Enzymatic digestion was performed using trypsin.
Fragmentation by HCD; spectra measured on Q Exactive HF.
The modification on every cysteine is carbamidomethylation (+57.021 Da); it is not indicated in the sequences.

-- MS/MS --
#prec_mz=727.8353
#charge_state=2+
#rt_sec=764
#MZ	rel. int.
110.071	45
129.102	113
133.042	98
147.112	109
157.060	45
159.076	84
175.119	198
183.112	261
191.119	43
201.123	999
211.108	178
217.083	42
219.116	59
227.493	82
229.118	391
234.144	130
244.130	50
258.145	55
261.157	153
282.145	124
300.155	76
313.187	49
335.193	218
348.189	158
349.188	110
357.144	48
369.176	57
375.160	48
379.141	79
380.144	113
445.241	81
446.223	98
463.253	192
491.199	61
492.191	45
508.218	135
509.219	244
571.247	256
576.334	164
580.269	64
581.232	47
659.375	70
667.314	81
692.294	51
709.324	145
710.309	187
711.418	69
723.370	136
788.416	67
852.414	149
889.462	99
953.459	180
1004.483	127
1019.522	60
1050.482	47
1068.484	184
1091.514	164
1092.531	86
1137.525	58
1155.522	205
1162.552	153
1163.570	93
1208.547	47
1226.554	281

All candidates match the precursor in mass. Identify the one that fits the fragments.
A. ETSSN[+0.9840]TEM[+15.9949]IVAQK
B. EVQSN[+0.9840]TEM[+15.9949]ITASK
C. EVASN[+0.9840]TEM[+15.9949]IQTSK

C fits best. The b and y ion matches total 2 for A, 4 for B and 13 for C.

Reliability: secure, 99%
Interpreted peaks:
y1-H2O: 129.10
y1: 147.11
int. AS: 159.08
a2: 201.12
b2-H2O: 211.11
int. N[+0.9840]T: 217.08
b2: 229.12
y2: 234.14
int. VAS: 258.15
b3-H2O: 282.15
b3: 300.16
y3: 335.19
b4-H2O: 369.18
y4-H2O: 445.24
y4-NH3: 446.22
y4: 463.25
y5: 576.33
y6-CH4SO: 659.38
y6: 723.37
y7-CH4SO: 788.42
y7: 852.41
y8-CH4SO: 889.46
y8: 953.46
y9-CH4SO: 1004.48
y9-H2O: 1050.48
y9: 1068.48
y10-CH4SO: 1091.51
y10: 1155.52
y11-CH4SO: 1162.55
y11-H2O: 1208.55
y11: 1226.55